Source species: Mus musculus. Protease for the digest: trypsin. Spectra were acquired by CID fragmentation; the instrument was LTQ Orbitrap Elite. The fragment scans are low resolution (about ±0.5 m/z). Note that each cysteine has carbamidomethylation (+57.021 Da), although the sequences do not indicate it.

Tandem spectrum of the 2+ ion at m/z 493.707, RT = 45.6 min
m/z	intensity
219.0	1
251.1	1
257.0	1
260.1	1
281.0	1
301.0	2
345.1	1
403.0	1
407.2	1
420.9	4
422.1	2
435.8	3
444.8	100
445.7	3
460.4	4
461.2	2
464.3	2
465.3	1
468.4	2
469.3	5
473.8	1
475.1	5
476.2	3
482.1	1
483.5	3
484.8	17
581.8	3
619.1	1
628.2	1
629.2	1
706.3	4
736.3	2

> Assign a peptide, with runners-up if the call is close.
S[+79.9663]LSDEDLK
Match confidence: 85%
Also possible: T[+79.9663]VSEDDLK (10%)
More than one sequence is compatible with the scan.

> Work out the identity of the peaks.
{"parent-H3PO4++": 444.8, "parent-H2O++": 484.8, "b6-H3PO4+": 629.2, "y6+": 706.3}

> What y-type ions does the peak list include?
y6.

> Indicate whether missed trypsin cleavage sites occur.
None were missed.